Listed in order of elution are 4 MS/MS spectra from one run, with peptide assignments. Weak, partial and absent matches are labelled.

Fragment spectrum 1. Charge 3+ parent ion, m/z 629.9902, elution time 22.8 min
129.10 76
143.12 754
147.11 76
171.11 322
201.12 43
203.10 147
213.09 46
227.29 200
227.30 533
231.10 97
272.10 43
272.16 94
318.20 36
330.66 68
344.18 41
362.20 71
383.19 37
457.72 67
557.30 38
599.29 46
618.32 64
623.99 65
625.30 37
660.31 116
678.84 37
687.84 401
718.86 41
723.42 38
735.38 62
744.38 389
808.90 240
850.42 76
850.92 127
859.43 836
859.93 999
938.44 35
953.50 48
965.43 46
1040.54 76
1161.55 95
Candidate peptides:
* AVTELGRPVAESW(ox)NSQK (70%)
Assignments:
- 129.10: y1-18
- 143.12: a2
- 147.11: y1
- 171.11: b2
- 201.12: internal-VT
- 203.10: internal-TE-28
- 213.09: internal-TE-18
- 231.10: internal-TE
- 272.16: b3
- 330.66: y5-18^2+
- 344.18: internal-TEL
- 362.20: y3
- 383.19: b4-18
- 623.99: prec-18^3+
- 660.31: y5-18
- 678.84: y12-18^2+
- 687.84: y12^2+
- 735.38: y13-18^2+
- 744.38: y13^2+
- 808.90: y14^2+
- 850.42: y15-18^2+
- 850.92: y15-17^2+
- 859.43: y15^2+
- 859.93: y15^2+ M+1
- 965.43: y8
- 1161.55: y10

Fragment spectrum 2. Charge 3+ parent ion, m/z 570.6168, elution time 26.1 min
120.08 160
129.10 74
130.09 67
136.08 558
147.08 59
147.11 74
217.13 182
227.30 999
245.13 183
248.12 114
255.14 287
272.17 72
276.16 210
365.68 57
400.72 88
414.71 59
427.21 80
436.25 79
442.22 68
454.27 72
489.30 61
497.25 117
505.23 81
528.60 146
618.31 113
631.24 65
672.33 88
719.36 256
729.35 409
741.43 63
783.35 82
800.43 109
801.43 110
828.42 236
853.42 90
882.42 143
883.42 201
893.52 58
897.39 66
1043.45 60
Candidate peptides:
* LRTEGDGVYTLNN(deam)EK (70%)
* LRTEGDGVYTLN(deam)NEK (30%)
Assignments, assuming the first:
- 129.10: y1-18
- 130.09: y1-17
- 136.08: immonium Y
- 147.11: y1
- 276.16: y2
- 505.23: y4
- 618.31: y5
- 672.33: b6
- 719.36: y6
- 729.35: b7
- 800.43: a8
- 801.43: a8 M+1
- 828.42: b8
- 882.42: y7

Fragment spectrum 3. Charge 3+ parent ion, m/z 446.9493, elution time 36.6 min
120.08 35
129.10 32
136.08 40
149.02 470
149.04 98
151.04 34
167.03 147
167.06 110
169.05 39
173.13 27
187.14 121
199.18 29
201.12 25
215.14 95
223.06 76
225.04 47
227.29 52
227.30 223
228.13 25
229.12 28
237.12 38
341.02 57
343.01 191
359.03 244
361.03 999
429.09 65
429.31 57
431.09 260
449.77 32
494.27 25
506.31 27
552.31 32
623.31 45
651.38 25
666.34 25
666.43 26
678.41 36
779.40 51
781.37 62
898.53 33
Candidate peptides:
* LTLIVEGKPQIK (30%)
Assignments:
- 129.10: y1-18
- 187.14: a2
- 215.14: b2
- 449.77: y8^2+
- 506.31: y9^2+
- 898.53: y8

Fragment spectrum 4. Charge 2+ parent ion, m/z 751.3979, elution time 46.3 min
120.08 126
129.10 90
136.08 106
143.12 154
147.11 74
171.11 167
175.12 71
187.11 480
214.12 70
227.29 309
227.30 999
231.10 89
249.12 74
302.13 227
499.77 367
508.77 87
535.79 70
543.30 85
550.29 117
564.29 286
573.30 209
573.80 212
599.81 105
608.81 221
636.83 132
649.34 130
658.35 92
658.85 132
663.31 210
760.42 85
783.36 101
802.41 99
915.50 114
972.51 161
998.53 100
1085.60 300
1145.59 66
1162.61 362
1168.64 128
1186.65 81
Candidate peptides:
* VAPEEHPVLLTEAP (90%)
Assignments:
- 143.12: a2
- 171.11: b2
- 187.11: y2
- 302.13: internal-TEA
- 543.30: b10^2+
- 608.81: y11-18^2+
- 649.34: b12-18^2+
- 658.35: b12^2+
- 658.85: b12^2+ M+1
- 663.31: b6
- 972.51: b9
- 1085.60: b10
- 1168.64: b11-18
- 1186.65: b11

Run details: The sample was prepared from Homo sapiens. Digestion protease: trypsin. Precursors were fragmented using HCD; instrument: Orbitrap Exploris 480.